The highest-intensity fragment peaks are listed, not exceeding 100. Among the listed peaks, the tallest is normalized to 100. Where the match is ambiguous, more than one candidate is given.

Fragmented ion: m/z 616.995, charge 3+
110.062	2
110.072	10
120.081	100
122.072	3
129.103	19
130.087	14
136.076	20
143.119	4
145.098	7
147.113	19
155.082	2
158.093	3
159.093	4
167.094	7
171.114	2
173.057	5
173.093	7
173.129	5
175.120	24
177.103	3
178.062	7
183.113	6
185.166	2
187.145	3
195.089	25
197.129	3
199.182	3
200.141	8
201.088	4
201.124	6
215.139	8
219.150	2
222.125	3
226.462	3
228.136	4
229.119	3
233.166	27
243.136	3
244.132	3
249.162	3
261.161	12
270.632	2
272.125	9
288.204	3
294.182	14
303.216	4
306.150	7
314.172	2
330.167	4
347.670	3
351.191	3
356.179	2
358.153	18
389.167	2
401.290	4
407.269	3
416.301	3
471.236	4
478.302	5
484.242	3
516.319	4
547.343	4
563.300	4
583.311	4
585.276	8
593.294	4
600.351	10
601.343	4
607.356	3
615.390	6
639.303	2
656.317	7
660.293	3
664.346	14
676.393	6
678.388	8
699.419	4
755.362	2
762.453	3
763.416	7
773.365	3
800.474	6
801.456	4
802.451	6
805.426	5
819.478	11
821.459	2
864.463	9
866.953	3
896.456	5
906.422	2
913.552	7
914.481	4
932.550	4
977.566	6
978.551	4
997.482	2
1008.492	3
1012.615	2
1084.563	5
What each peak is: 175.120 (y1), 288.204 (y2), 563.300 (y4), 664.346 (y5), 763.416 (y6), 864.463 (y7), 173.057 (b2), 272.125 (b3), 660.293 (b7), 773.365 (b8), 158.093 (y1-NH3), 600.351 (y5-CH4SO), 699.419 (y6-CH4SO), 913.552 (y8-CH4SO), 1012.615 (y9-CH4SO), 755.362 (b8-H2O), 244.132 (a3)
Match: DGVTATDLVLTVTQM[+15.9949]LR
Confidence: 90%
PTMs: oxidation on M15 | Elemental formula: C78H137N21O28S | Calculated monoisotopic mass: 1847.9663 Da | Bonds covered: 10 of 16 | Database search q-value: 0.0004

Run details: Protein digestion was performed with trypsin. Fragmented by HCD.